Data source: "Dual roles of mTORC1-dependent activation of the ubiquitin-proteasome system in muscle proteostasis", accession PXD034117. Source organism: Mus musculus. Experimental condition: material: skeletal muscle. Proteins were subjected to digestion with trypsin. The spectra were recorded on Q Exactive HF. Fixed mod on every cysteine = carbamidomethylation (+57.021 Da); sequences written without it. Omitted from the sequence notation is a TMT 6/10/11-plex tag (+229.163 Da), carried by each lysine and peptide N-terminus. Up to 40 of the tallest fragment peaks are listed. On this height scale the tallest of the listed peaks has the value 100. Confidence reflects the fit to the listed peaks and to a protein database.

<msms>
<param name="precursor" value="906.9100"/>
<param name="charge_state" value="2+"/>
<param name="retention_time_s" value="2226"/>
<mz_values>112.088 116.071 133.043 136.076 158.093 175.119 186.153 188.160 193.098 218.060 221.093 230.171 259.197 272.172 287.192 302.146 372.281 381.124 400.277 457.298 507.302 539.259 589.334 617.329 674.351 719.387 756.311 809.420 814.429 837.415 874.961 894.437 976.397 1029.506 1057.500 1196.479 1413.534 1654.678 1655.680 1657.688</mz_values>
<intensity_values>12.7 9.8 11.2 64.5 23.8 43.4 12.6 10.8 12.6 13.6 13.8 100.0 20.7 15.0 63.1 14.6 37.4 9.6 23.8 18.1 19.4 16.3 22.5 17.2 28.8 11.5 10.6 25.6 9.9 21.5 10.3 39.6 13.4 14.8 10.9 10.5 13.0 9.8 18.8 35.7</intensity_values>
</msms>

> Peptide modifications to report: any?
No.

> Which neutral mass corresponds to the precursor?
1811.805 Da, calculated as (m/z − 1.00728) × 2.

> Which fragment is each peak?
112.088 immonium R-NH3; 133.043 immonium C(cam); 136.076 immonium Y; 158.093 y1-NH3; 175.119 y1; 193.098 int GY-CO; 218.060 int GC; 221.093 int GY; 230.171 intact tag; 259.197 a1; 287.192 b1; 302.146 y3-NH3; 372.281 a2; 381.124 int CGY; 400.277 b2; 457.298 b3; 539.259 y5; 589.334 a4; 617.329 b4; 674.351 b5; 756.311 y7; 809.420 a6; 837.415 b6; 894.437 b7; 976.397 y9; 1029.506 a8; 1057.500 b8; 1196.479 y11; 1413.534 y13

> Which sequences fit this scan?
GLGCGYGYGCGYGSR
Estimated probability: 0.99
Alternative assignments: none